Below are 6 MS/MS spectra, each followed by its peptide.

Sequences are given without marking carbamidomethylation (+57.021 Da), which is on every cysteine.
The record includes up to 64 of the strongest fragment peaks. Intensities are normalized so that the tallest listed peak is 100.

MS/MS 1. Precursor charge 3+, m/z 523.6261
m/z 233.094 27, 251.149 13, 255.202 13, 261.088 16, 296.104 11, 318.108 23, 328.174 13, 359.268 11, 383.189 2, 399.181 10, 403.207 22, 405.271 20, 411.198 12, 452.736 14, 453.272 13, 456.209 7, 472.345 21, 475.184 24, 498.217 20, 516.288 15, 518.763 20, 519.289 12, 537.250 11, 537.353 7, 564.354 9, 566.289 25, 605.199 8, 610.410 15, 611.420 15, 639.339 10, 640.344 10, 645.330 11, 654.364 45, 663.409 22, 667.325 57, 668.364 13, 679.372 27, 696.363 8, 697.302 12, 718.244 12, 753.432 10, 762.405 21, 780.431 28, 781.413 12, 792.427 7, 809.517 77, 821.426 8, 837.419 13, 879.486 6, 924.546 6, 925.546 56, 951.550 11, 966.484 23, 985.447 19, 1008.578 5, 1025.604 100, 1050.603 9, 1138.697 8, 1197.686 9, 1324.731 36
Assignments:
y3	359.268
y7(2+)	405.271
y4	472.345
b6	645.330
y12-17(2+)	654.364
y7	809.517
y8	924.546
y9-17	1008.578
y9	1025.604
y10	1138.697
y12	1324.731
Possible identities:
1) LMEGITDSLHLLVK 99%
Modified residues: none
Calculated monoisotopic mass: 1567.8644 Da
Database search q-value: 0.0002

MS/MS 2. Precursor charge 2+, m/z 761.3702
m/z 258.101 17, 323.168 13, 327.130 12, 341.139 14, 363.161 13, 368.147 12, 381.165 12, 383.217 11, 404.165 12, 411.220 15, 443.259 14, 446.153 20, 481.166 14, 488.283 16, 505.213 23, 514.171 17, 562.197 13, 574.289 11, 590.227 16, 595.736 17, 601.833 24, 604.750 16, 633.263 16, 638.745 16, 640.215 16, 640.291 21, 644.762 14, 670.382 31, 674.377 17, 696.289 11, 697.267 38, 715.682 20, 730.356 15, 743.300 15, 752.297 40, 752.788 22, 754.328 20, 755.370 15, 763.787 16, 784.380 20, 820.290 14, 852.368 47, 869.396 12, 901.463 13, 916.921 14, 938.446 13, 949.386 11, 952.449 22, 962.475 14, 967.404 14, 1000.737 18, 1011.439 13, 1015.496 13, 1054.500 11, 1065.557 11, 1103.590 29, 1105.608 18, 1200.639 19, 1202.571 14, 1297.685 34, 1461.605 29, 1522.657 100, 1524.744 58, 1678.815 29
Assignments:
y3	411.220
y5	640.291
b6	670.382
y7	852.368
y8-18	949.386
y8	967.404
Possible identities:
1) KALELDPDNDTYK 90%
Modified residues: none
Calculated monoisotopic mass: 1520.7359 Da
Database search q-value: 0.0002

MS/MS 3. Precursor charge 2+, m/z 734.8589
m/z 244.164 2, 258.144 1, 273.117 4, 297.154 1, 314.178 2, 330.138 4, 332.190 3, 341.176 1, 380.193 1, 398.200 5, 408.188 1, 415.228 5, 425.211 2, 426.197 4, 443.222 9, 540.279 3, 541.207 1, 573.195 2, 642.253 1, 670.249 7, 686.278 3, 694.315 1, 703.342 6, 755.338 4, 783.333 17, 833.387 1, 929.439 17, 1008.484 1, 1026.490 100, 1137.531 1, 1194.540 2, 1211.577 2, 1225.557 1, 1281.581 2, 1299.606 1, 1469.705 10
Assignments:
y2	244.164
b3	258.144
int. SGQ	273.117
b4-18	297.154
int. GQPP	380.193
y7-17(2+)	408.188
a5	415.228
b5-18	425.211
b5-17	426.197
b5	443.222
b6	540.279
int. PPEGC	541.207
int. PEGCE	573.195
int. PPEGCE	670.249
int. PEGCEI	686.278
y6	703.342
y8	929.439
y9-18	1008.484
y9	1026.490
y10-17	1137.531
y11-17	1194.540
y11	1211.577
b12	1225.557
y12-17	1281.581
Possible identities:
1) GLSGQPPEGCEIPK 90%
Modified residues: only the fixed ones
Calculated monoisotopic mass: 1467.7028 Da
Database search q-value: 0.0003

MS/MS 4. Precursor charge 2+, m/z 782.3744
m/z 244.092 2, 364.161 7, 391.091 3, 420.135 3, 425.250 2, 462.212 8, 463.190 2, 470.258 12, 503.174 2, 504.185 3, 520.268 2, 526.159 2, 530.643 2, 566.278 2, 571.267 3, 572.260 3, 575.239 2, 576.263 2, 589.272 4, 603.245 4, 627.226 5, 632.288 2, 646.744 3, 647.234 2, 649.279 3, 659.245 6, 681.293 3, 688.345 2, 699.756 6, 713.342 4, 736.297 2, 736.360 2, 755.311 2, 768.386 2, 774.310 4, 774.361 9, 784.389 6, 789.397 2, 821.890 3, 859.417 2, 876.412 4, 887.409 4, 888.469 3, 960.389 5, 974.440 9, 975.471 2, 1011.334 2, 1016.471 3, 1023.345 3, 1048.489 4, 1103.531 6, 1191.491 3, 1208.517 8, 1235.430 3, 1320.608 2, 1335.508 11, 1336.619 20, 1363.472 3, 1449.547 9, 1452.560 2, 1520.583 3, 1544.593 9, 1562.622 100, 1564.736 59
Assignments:
y3	364.161
y5-17	572.260
y5	589.272
y6	688.345
y7	789.397
b7	876.412
y8	888.469
b8	975.471
y9	1048.489
b9	1103.531
y10-17	1191.491
y10	1208.517
y11	1336.619
Possible identities:
1) NLKCCVTVQPCGK 99%
Modified residues: only the fixed ones
Calculated monoisotopic mass: 1562.7367 Da
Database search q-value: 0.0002

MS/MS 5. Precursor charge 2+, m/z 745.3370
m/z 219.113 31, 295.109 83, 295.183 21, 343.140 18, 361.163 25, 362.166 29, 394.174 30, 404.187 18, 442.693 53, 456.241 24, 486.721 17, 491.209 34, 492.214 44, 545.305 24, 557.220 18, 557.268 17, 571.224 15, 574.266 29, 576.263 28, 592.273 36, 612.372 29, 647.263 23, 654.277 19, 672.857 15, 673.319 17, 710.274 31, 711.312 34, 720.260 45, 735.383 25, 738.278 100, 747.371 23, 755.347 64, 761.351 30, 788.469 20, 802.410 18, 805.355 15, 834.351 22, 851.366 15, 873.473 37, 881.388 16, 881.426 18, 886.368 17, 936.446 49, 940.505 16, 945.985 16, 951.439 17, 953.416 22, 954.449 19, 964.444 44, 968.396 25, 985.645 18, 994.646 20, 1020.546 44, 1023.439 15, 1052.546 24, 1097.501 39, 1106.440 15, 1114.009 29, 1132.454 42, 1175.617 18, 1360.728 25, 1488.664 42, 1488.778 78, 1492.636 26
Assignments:
b2	295.109
b3	394.174
b5-18	574.266
b5	592.273
b6	755.347
y7-17	881.388
b8-18	953.416
Possible identities:
1) YMVPTYESCLLN 90%
Modified residues: only the fixed ones
Calculated monoisotopic mass: 1488.6629 Da
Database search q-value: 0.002

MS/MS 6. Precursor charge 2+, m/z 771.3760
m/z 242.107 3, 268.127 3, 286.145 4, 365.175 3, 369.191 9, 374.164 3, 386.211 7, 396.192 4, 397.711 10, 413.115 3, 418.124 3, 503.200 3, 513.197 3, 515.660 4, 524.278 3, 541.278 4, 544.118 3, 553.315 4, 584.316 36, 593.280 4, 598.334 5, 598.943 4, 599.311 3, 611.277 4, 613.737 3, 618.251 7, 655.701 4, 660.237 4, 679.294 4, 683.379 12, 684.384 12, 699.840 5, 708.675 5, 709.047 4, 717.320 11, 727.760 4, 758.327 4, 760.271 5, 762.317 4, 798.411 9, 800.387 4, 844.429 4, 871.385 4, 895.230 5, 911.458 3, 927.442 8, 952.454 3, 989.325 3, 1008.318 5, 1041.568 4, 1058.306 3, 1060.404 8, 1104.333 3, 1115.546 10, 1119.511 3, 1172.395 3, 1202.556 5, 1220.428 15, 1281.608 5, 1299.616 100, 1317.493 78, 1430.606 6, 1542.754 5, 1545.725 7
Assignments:
y3-17	369.191
y3	386.211
y5	584.316
y11-17(2+)	593.280
y6	683.379
y7	798.411
y8	927.442
y10	1115.546
y11	1202.556
y12-18	1281.608
y12	1299.616
Possible identities:
1) EIPSTSEDVPTPNR 99%
Modified residues: none
Calculated monoisotopic mass: 1540.7369 Da
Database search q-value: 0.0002

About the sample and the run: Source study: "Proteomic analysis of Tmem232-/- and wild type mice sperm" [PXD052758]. Sample species: Mus musculus. Cleavage enzyme: trypsin. Measurements were performed with timsTOF Pro as the instrument. Note that fragments of known charge are reported as if singly charged.